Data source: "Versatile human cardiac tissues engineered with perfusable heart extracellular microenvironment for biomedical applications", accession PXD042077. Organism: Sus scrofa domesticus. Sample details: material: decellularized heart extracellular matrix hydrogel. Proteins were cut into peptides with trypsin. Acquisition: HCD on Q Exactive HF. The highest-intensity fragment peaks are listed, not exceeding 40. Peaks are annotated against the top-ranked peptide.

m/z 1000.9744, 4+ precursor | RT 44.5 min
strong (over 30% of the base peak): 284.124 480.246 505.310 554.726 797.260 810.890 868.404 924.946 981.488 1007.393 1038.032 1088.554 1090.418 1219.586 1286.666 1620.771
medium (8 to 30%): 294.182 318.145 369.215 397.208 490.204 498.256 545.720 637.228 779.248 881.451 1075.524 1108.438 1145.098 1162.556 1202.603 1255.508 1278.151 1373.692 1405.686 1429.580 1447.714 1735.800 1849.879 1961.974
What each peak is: 284.124 = int(PAD) | 397.208 = int(PADI) | 498.256 = int(PADIT) | 505.310 = y4+ | 637.228 = b5+ | 779.248 = b6-H2O+ | 797.260 = b6+ | 810.890 = y15++ | 868.404 = y16++ | 881.451 = y7+ | 924.946 = y17++ | 981.488 = y18++ | 1007.393 = b8+ | 1038.032 = y19++ | 1075.524 = y8+ | 1088.554 = y20++ | 1108.438 = b9+ | 1145.098 = y21++ | 1162.556 = y9+ | 1202.603 = y22++ | 1219.586 = y10+ | 1255.508 = b10+ | 1278.151 = y24-NH3++ | 1286.666 = y24++ | 1373.692 = y26++ | 1405.686 = y12+ | 1429.580 = b12+ | 1620.771 = y15+ | 1735.800 = y16+ | 1961.974 = y18+
Candidate: C[+57.0215]PDYTC[+57.0215]PITFSSPADITILLDGSASVGSH[+57.0215]NFDTTKR - favoured, 75% or PC[+57.0215]DYTC[+57.0215]PITFSSPADITILLDGSASVGSH[+57.0215]NFDTTKR - outside chance, 10%
Neutral mass: 3999.868 Da